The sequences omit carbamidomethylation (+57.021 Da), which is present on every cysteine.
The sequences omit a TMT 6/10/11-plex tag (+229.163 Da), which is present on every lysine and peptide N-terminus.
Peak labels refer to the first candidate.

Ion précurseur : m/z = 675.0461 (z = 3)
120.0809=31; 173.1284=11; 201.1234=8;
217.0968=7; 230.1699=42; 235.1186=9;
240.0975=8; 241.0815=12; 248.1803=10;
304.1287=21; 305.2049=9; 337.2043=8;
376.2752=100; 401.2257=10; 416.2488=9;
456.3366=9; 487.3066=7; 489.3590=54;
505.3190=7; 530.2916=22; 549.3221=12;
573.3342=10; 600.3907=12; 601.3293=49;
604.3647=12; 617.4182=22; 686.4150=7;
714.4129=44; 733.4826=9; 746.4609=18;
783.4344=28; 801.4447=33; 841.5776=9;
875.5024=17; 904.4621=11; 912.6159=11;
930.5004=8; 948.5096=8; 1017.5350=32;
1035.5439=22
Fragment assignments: {"376.2752": "y1", "489.3590": "y2", "617.4182": "y3", "746.4609": "y4", "875.5024": "y5", "416.2488": "b1", "530.2916": "b2", "601.3293": "b3", "714.4129": "b4", "801.4447": "b5", "948.5096": "b6", "1035.5439": "b7", "600.3907": "y3-17", "783.4344": "b5-18", "930.5004": "b6-18", "1017.5350": "b7-18", "573.3342": "a3", "686.4150": "a4", "173.1284": "LS-28 internal", "201.1234": "LS internal", "120.0809": "imm(F)", "230.1699": "intact tag"}
Likeliest peptide: WNALSFSIEEQLK
Estimated confidence: near certain, 99%
Other contenders: none
Modified residues: only the fixed ones; Theoretical neutral mass: 2022.1192 Da; Mass error: -1.3 ppm; Cleavages seen: 12 of 12; Protein: Probable ATP-dependent RNA helicase DDX60 (DDX60, Q8IY21); Organism: Homo sapiens; Neutral mass: 2022.116 Da; Stretches of unproven order: none

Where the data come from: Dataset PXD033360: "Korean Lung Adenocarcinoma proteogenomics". Species sampled: Homo sapiens. Recorded for this sample: material: lung tissue; clinical group: never-smoker lung adenocarcinoma without EGFR or ALK alteration; extract: tryptic peptides, high-pH reversed-phase fraction, global proteome; fraction: 10. The enzyme used for digestion was trypsin. Spectra were recorded on Q Exactive using HCD fragmentation.